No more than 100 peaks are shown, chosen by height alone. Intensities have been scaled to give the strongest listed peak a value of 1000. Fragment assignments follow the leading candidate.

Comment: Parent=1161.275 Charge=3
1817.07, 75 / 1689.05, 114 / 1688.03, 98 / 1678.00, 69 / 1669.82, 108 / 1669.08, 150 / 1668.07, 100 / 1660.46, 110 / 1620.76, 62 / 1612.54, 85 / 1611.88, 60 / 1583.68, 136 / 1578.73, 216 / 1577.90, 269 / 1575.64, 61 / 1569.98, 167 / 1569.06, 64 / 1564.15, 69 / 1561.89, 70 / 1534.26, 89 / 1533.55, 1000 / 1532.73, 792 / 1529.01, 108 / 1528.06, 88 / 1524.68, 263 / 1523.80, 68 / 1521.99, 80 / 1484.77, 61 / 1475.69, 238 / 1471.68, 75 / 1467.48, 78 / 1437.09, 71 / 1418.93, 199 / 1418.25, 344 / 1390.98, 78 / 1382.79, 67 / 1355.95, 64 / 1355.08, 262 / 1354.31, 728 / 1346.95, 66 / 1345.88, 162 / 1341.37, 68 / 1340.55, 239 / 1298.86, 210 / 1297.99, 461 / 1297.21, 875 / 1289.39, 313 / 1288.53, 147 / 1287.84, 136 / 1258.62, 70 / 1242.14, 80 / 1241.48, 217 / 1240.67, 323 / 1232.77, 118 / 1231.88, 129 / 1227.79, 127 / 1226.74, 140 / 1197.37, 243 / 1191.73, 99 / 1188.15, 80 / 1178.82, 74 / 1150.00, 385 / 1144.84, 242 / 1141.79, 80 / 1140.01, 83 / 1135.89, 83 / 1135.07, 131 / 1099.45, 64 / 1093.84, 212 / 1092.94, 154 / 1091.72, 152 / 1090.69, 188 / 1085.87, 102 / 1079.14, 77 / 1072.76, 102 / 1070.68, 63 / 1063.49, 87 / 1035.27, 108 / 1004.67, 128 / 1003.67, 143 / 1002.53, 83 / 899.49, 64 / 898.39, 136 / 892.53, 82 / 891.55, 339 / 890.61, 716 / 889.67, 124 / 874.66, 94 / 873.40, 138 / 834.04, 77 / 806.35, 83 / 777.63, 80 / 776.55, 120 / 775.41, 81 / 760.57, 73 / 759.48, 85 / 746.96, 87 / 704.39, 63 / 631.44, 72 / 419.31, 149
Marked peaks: 419.31 = y4 | 631.44 = y6-NH3 | 704.39 = b6 | 759.48 = y7-NH3 | 775.41 = b7 | 776.55 = y7 | 834.04 = y16++ | 889.67 = y8 | 890.61 = b8 | 891.55 = b8 isotope | 898.39 = y17++ | 1002.53 = y9 | 1003.67 = b9 | 1072.76 = b10-H2O | 1090.69 = b10 | 1091.72 = b10 isotope | 1141.79 = b22++ | 1418.25 = b27++ | 1471.68 = b14 | 1528.06 = y29++ | 1532.73 = b29++ | 1688.03 = b16 | 1689.05 = b16 isotope
Hits:
- RGDVYLADLSPVQGSEQGGVRPVVIIQNDTGNK: 0.99
PTMs: none
Molecular formula: C149H245N45O51
Share of listed intensity explained: 26%
Backbone bonds with an ion: 15 of 32
Protein's organism: Staphylococcus aureus
Stretches of unproven order: R1-V4, Y5-L6, P11-G14, S15-E16, G18-P22, N28-D29, T30-K33

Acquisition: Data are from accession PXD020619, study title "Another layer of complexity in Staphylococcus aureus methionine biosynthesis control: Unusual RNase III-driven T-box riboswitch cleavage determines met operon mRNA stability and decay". Species: Staphylococcus aureus subsp. aureus str. Newman. Digestion of the proteins employed trypsin. Frag. method: CID. Fragment m/z values are accurate only to about 0.5.